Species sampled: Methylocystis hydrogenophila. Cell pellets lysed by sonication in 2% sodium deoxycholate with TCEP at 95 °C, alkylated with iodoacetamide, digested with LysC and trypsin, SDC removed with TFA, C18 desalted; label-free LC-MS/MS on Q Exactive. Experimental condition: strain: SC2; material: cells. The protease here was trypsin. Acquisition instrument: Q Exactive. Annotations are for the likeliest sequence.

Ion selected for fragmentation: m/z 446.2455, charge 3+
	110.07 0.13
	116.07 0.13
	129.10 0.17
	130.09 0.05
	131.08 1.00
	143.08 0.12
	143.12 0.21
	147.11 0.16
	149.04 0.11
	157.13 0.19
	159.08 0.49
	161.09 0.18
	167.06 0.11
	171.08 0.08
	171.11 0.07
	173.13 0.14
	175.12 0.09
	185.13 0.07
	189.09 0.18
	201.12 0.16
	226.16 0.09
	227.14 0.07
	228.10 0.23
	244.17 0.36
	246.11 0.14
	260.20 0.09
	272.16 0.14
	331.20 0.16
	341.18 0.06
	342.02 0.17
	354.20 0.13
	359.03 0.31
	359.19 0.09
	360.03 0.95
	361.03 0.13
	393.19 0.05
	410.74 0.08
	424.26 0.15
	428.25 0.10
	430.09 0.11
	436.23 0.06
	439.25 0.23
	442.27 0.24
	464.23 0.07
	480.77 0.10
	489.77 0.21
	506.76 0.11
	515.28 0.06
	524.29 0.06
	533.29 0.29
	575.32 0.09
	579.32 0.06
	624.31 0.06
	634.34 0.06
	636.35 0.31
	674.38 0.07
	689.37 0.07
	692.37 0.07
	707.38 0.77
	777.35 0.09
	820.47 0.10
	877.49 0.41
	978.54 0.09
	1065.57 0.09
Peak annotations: 110.07 [H immonium], 129.10 [y1-H2O], 130.09 [y1-NH3], 131.08 [a2], 143.12 [int GI-CO], 147.11 [y1], 157.13 [int AI-CO], 159.08 [b2], 161.09 [int ST-CO], 171.08 [int ST-H2O], 171.11 [int GI], 173.13 [int IS-CO], 185.13 [int AI], 189.09 [int ST], 201.12 [int IS], 226.16 [y2-H2O], 227.14 [y2-NH3], 228.10 [int STG-H2O], 244.17 [y2], 246.11 [int STG], 272.16 [b3], 331.20 [a4], 341.18 [b4-H2O], 354.20 [y7 2+], 359.19 [b4], 393.19 [int GHPT], 410.74 [y8 2+], 424.26 [y4-H2O], 439.25 [y9 2+], 442.27 [y4], 480.77 [y10-H2O 2+], 489.77 [y10 2+], 524.29 [y11-H2O 2+], 533.29 [y11 2+], 636.35 [y6], 689.37 [y7-H2O], 707.38 [y7], 820.47 [y8], 877.49 [y9], 978.54 [y10], 1065.57 [y11]
Suggested sequence: SAISTGIAGHPTPK (99%)
Chemical formula: C58H97N17O19; Precursor error: +0.0 ppm; Share of listed intensity explained: 71%; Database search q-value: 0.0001; Observed mass: 1335.715 Da